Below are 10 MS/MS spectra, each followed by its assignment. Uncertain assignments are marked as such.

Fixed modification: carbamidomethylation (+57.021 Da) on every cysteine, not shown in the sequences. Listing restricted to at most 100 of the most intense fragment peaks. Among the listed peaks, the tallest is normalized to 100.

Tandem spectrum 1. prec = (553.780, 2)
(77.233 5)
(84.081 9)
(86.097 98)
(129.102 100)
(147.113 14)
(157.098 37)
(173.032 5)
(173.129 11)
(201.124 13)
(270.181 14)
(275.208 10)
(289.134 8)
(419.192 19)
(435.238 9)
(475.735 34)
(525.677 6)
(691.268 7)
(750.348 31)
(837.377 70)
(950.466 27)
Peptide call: GVLSGEECKK (very strong, 99%)
Theoretical neutral mass: 1105.5438 Da | Bond coverage: 6 of 9 | Protein: Fanconi anemia group I protein (FANCI, Q9NVI1) | Protein positions: 149-158
Explained peaks:
84.08,immonium K-NH3
86.10,immonium L/I
129.10,a2
147.11,y1
157.10,b2
173.13,int(LS-CO)
201.12,int(LS)
270.18,b3
275.21,y2
289.13,int(CK)
419.19,y7(2+)
435.24,y3
475.74,y8(2+)
750.35,y6
837.38,y7
950.47,y8

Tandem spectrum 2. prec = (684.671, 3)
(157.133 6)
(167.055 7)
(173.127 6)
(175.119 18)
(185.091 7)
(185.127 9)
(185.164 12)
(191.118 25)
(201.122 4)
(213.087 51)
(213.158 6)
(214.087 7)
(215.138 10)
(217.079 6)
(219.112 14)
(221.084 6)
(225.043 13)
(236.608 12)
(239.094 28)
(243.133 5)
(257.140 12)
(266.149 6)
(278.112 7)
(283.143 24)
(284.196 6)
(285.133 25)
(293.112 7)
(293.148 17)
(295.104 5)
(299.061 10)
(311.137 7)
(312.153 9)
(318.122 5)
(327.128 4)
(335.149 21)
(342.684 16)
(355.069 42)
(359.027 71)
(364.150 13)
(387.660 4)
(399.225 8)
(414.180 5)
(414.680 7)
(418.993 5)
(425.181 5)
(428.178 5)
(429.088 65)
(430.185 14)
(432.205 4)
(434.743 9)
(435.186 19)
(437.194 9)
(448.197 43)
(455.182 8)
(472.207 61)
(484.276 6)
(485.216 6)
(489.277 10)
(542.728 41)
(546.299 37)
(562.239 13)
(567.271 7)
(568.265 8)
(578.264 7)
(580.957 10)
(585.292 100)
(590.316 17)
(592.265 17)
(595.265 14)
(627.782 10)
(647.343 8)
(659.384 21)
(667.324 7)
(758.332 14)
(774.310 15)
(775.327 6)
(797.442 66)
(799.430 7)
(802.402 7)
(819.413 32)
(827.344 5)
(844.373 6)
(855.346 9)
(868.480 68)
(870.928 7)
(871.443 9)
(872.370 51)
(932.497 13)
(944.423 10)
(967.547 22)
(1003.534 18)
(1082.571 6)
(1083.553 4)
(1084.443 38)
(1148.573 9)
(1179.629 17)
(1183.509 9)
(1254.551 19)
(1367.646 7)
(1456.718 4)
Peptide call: YFHFYNPDVALVLHCR isolated at M+1 (very strong, 99%)
Theoretical neutral mass: 2049.9883 Da | Bond coverage: 14 of 15 | Protein: Spatacsin (SPG11, Q96JI7) | Protein positions: 1900-1915
Explained peaks:
157.13,int(AL-CO)
175.12,y1
185.09,int(PD-CO)
185.13,int(AL)
185.16,int(LV-CO)
213.09,int(PD)
213.16,int(LV)
214.09,int(PD)+i
236.61,y3(2+)
257.14,int(FH-CO)
278.11,int(YN)
283.14,a2
284.20,int(VAL)
285.13,int(FH)
293.15,y4(2+)
311.14,b2
312.15,int(PDV)
318.12,y2-NH3
327.13,int(NPD)
335.15,y2
342.68,y5(2+)
399.23,y6(2+)
425.18,int(FYN)
428.18,b6-NH3(2+)
430.19,b3-H2O
432.21,int(FHF)
434.74,y7(2+)
448.20,b3
455.18,y3-NH3
472.21,y3
484.28,y8(2+)
485.22,b7(2+)
542.73,b8(2+)
562.24,int(HFYN)
567.27,a4
568.27,y4-NH3
580.96,y14(3+)
585.29,y4
590.32,y10(2+)
592.27,b9(2+)
595.27,b4
627.78,b10(2+)
647.34,y11(2+)
758.33,b5
797.44,y6
802.40,y13(2+)
844.37,a6
855.35,b6-NH3
868.48,y7
870.93,y14(2+)
871.44,y14(2+)+i
872.37,b6
967.55,y8
1082.57,y9
1084.44,b8
1179.63,y10
1183.51,b9
1254.55,b10
1367.65,b11

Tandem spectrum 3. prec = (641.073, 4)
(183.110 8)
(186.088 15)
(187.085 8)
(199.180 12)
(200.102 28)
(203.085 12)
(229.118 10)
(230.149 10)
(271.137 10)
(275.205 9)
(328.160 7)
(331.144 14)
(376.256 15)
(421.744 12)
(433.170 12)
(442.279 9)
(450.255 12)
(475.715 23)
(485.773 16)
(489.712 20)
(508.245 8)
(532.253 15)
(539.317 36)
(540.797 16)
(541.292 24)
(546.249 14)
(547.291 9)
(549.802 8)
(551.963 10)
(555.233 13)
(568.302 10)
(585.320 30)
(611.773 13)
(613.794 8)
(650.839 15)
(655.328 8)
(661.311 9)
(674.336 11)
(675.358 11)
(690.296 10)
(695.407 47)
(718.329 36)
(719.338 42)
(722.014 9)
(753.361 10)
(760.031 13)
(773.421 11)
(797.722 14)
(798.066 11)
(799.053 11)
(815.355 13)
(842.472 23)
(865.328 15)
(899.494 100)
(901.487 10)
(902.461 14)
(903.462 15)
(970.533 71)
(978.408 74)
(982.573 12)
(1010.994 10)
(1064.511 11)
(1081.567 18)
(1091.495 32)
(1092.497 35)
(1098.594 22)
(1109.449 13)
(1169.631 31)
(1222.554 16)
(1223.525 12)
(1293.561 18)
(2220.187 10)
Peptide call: GLLDAAHFCYLMAQAGFGVYTKK (very strong, 99%)
Theoretical neutral mass: 2560.2607 Da | Bond coverage: 13 of 22 | Protein: Protein transport protein Sec16A (SEC16A, O15027) | Protein positions: 1734-1756
Explained peaks:
200.10,int(AQ)
203.09,int(MA)
229.12,int(LD)
230.15,int(TK)
271.14,int(AQA)
275.21,y2
328.16,int(AQAG)
331.14,int(MAQ)
376.26,y3
421.74,y7(2+)
450.26,y8(2+)
485.77,y9(2+)
539.32,y4
540.80,y10-H2O(2+)
541.29,b6
549.80,y10(2+)
585.32,y11(2+)
650.84,y12(2+)
674.34,y17(3+)
695.41,y6
760.03,y20(3+)
797.72,y21(3+)
798.07,y21(3+)+i
842.47,y7
899.49,y8
970.53,y9
1010.99,y17(2+)
1081.57,y10-NH3
1098.59,y10
1169.63,y11

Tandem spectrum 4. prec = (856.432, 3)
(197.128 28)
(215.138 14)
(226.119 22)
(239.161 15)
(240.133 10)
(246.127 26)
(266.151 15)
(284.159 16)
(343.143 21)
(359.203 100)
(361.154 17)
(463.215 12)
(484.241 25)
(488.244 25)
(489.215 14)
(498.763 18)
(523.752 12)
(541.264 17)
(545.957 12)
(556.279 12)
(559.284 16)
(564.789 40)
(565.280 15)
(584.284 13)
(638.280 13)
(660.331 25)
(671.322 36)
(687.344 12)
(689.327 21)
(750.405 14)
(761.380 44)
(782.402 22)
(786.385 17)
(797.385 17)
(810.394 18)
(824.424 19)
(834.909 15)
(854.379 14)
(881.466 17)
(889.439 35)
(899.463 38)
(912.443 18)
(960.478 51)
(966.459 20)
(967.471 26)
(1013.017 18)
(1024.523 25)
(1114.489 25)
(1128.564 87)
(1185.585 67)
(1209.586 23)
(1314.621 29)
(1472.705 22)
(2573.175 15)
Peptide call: CLSQSLPLPVSAEGPAAQTTAEPSR (very strong, 99%)
Theoretical neutral mass: 2566.2697 Da | Bond coverage: 16 of 24 | Protein: PAS domain-containing serine/threonine-protein kinase (PASK, Q96RG2) | Protein positions: 15-39
Explained peaks:
197.13,int(PV)
226.12,int(GPA)
240.13,int(PAA)
246.13,a2
266.15,int(PVS-H2O)
284.16,int(PVS)
343.14,b3-H2O
359.20,y3
361.15,b3
484.24,int(PVSAE)
488.24,y4
489.22,b4
541.26,y5-H2O
556.28,y11-NH3(2+)
559.28,y5
564.79,y11(2+)
584.28,y12-H2O(2+)
660.33,y6
671.32,b6-H2O
689.33,b6
761.38,y7
786.39,b7
834.91,y17(2+)
881.47,b8-H2O
889.44,y8
899.46,b8
960.48,y9
1128.56,y11
1185.59,y12
1314.62,y13
1472.71,y15

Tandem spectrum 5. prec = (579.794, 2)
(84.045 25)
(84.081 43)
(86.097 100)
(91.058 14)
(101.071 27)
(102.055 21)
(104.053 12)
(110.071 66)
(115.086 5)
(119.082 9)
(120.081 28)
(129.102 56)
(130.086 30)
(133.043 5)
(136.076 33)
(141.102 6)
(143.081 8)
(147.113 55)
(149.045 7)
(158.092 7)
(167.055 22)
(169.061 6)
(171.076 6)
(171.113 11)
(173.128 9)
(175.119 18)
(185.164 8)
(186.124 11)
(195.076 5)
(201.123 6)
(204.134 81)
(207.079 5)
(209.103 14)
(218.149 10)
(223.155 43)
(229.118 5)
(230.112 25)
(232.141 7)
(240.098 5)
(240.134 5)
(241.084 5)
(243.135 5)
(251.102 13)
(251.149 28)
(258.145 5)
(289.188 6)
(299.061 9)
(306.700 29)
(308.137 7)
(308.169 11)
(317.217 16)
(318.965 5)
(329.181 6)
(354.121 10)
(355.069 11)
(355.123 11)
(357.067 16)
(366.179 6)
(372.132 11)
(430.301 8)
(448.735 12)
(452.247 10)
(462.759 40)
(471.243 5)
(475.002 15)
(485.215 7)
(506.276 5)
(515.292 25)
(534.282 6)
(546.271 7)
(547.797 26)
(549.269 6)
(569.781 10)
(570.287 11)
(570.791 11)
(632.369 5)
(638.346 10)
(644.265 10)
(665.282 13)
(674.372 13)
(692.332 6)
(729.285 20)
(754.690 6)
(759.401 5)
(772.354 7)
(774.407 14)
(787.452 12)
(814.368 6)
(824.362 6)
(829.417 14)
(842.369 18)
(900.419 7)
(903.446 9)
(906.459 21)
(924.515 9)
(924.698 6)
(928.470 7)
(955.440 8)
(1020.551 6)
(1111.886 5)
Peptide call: M[Oxidation]SHLEDILGK (very strong, 99%)
Theoretical neutral mass: 1157.5751 Da | Bond coverage: 8 of 9 | Protein: SUN domain-containing protein 1 (SUN1, O94901) | Protein positions: 435-444
Explained peaks:
84.05,immonium E-H2O
84.08,immonium K-NH3
86.10,immonium L/I
102.06,immonium E
104.05,immonium M
110.07,immonium H
129.10,y1-H2O
130.09,y1-NH3
147.11,y1
171.08,b2-CH4SO
186.12,y2-H2O
204.13,y2
207.08,a2
308.14,b3-CH4SO
317.22,y3
354.12,b3-H2O
372.13,b3
430.30,y4
462.76,y8(2+)
471.24,int(LEDI)
485.22,b4
506.28,y9(2+)
547.80,p-CH4SO(2+)
570.79,p-H2O(2+)
665.28,b6-CH4SO
674.37,y6
729.29,b6
787.45,y7
814.37,a7
824.36,b7-H2O
842.37,b7
924.52,y8

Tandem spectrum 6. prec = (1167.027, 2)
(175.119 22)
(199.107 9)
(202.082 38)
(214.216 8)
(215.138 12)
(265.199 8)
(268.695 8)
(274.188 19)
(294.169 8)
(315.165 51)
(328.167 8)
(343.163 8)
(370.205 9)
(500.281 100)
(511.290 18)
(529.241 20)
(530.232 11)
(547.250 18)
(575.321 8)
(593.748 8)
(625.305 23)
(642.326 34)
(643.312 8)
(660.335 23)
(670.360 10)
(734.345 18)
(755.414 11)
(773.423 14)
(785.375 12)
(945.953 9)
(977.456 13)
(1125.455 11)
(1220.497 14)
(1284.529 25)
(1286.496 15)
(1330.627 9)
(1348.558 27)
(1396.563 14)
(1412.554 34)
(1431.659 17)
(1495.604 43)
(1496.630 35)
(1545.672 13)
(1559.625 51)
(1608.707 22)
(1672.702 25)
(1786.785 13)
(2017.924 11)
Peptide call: SNIMTLLFQCM[Oxidation]QDSM[Oxidation]PEVR isolated at M+1 (very strong, 99%)
Theoretical neutral mass: 2331.0367 Da | Bond coverage: 10 of 18 | Protein: Transportin-2 (TNPO2, O14787) | Protein positions: 663-681
Explained peaks:
175.12,y1
202.08,b2
215.14,int(TL)
274.19,y2
315.17,b3
500.28,y4
529.24,b5-H2O
530.23,b5-NH3
547.25,b5
642.33,b6-H2O
643.31,b6-NH3
660.34,b6
670.36,y6-CH4SO
734.35,y6
755.41,b7-H2O
773.42,b7
785.38,y7-CH4SO
1220.50,y10-CH4SO
1348.56,y11-CH4SO
1412.55,y11
1559.63,y12
1608.71,y13-CH4SO
1672.70,y13

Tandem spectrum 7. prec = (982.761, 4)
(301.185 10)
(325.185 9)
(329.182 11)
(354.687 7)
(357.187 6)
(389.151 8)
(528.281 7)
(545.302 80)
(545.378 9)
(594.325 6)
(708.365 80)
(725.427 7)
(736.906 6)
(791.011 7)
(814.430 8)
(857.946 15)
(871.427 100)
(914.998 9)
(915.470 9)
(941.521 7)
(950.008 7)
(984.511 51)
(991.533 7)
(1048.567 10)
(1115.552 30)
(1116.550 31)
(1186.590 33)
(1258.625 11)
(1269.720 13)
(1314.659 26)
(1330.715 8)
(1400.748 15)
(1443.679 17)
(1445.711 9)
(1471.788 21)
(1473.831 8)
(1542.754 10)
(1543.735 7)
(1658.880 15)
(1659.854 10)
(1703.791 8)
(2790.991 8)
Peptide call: no peptide assigned

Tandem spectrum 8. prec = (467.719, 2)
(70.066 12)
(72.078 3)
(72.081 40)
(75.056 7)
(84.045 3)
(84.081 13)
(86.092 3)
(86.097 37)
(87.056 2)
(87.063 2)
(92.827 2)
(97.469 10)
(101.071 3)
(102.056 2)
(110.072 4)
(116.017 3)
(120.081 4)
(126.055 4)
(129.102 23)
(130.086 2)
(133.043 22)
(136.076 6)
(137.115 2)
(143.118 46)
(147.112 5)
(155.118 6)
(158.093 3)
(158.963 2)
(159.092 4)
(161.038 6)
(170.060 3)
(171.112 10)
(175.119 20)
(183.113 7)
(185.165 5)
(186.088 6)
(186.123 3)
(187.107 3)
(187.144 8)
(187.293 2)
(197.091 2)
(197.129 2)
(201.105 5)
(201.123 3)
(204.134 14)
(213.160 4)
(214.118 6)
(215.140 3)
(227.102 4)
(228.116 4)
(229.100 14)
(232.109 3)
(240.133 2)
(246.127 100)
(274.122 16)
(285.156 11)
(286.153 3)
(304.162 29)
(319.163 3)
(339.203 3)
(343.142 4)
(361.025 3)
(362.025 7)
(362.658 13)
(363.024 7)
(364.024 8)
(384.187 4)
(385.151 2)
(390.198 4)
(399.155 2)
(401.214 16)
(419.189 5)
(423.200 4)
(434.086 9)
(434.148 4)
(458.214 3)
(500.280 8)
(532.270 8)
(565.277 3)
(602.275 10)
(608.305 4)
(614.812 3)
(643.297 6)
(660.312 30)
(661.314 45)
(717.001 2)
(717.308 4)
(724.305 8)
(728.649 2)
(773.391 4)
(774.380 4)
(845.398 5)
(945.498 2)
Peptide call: CLCVPER isolated at M+1 (strong, 95%)
Theoretical neutral mass: 932.4208 Da | Bond coverage: 6 of 6 | Protein: Sharpin (SHARPIN, Q9H0F6) | Protein positions: 275-281
Explained peaks:
70.07,immonium P
72.08,immonium V
84.05,immonium E-H2O
86.10,immonium L/I
102.06,immonium E
133.04,a1
158.09,y1-NH3
175.12,y1
197.13,int(VP)
227.10,int(PE)
246.13,a2
274.12,b2
286.15,y2-H2O
304.16,y2
384.19,y3-NH3
401.21,y3
434.15,b3
458.21,p-H2O(2+)
500.28,y4
660.31,y5
661.31,y5+i
773.39,y6

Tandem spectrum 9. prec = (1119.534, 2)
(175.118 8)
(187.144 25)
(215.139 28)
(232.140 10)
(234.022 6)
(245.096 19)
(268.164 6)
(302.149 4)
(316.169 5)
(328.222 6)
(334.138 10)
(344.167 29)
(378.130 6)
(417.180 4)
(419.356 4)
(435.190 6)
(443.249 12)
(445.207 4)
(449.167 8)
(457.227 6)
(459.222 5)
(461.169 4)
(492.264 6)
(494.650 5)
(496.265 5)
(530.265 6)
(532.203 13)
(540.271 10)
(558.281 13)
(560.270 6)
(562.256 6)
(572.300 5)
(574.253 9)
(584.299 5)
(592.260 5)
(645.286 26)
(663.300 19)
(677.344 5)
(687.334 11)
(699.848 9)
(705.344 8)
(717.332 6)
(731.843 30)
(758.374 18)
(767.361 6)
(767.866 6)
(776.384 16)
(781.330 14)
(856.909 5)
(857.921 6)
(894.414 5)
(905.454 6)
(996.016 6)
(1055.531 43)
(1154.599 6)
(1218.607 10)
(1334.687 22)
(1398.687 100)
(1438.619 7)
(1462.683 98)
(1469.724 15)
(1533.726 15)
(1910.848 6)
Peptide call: TLLDDFAPM[Oxidation]VPQLCEM[Oxidation]LGR (very strong, 99%)
Theoretical neutral mass: 2237.0530 Da | Bond coverage: 13 of 18 | Protein: Importin-13 (IPO13, O94829) | Protein positions: 715-733
Explained peaks:
175.12,y1
187.14,a2
215.14,b2
232.14,y2
245.10,int(PM[Oxidation])
316.17,int(FAP)
328.22,b3
334.14,int(DFA)
344.17,int(PM[Oxidation]V)
378.13,int(DDF)
443.25,b4
449.17,int(DDFA)
457.23,int(LLDD)
492.26,y4
540.27,b5-H2O
558.28,b5
560.27,y9(2+)
677.34,a6
687.33,b6-H2O
699.85,y12-CH4SO(2+)
705.34,b6
717.33,y6-CH4SO
731.84,y12(2+)
758.37,b7-H2O
767.36,y13(2+)
767.87,y13(2+)+i
776.38,b7
781.33,y6
894.41,y7
1055.53,y9-CH4SO
1154.60,y10-CH4SO
1218.61,y10
1398.69,y12-CH4SO
1462.68,y12
1469.72,y13-CH4SO
1533.73,y13
1910.85,y16

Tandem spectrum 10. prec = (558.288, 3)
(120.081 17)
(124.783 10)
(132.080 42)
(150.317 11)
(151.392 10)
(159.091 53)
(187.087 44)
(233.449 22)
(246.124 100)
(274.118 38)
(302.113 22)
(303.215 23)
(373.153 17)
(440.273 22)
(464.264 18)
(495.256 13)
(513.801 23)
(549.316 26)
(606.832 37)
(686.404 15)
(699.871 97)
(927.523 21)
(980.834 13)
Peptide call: SWWDAVCTLIHRK isolated at M+1 (very strong, 99%)
Theoretical neutral mass: 1670.8351 Da | Bond coverage: 7 of 12
Explained peaks:
159.09,immonium W
246.12,a2
274.12,b2
302.11,int(WD)
303.22,y2
373.15,int(WDA)
440.27,y3
464.26,y7(2+)
513.80,y8(2+)
549.32,y9(2+)
606.83,y10(2+)
699.87,y11(2+)
927.52,y7

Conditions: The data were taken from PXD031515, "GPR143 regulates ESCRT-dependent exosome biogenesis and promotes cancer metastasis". The biological material was derived from Homo sapiens. Measurements were performed with Q Exactive as the instrument.